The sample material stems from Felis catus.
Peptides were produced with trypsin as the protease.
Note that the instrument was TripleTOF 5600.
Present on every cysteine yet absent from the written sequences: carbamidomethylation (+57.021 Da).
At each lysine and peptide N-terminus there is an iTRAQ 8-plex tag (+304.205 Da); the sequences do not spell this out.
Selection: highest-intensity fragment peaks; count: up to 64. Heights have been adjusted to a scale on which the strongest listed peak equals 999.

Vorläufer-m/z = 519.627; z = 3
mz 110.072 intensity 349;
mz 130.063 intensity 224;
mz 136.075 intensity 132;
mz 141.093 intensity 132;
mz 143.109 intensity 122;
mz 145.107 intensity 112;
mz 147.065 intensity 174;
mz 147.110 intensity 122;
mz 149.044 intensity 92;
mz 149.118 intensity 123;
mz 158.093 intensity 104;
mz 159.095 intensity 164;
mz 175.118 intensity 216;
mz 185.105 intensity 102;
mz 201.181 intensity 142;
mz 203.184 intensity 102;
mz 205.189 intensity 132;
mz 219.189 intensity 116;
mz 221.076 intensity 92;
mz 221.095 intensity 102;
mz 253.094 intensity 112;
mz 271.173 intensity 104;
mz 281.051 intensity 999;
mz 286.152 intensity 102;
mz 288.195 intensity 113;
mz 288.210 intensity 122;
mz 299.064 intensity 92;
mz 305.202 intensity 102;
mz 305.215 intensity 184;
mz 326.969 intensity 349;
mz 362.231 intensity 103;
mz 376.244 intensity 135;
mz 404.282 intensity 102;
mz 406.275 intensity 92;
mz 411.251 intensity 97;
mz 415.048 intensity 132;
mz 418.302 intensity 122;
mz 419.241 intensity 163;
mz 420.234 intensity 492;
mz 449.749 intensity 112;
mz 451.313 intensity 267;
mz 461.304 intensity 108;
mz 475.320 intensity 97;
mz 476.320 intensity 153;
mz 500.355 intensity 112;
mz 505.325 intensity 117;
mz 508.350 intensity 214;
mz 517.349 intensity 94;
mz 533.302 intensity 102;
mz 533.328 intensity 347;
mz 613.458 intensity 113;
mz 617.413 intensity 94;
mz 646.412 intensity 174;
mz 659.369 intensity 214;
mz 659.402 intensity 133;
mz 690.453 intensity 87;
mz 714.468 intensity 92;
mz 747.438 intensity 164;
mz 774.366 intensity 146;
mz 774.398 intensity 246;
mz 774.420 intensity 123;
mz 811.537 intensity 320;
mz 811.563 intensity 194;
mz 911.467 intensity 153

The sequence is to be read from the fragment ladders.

The uncharged mass of the precursor at m/z 519.627 (3+) is 1555.859 Da.

Series: y; read from: C-terminus; start: water plus a proton (19.018):
y1 175.118: +156.100 = R
y ion 659.369: +484.251 = a gap (residues unknown)
y ion 774.398: +115.029 = D
y ion 911.467: +137.069 = H
Intact peptide (MH+) less the final y ion: 645.40 = a gap (residues unknown)

The b series goes from the N-terminus, and its starting value is a proton (1.007):
b1 420.234: +419.227 = D with the terminal +304.21
b2 533.328: +113.094 = L/I
b3 646.412: +113.084 = L/I

From these steps alone: DLLHD(484.251 Da)R. Mass does not tell L from I, so L stands for either.

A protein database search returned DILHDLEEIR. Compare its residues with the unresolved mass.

LEEI accounts for the 484.251 gap (calc. 484.253).
Calculated mass 1555.851 Da; observed 1555.859 Da.

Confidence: 90%
Fragment assignments: 175.118 [y1 +R]; 659.369 [y5]; 774.398 [y6 +D]; 911.467 [y7 +H]; 420.234 [b1 +D]; 533.328 [b2 +I]; 646.412 [b3 +L]; 449.749 [b5^2+ +HD]; 158.093 [y1-NH3]; 271.173 [y2-NH3]; 505.325 [a2]; 110.072 [imm H]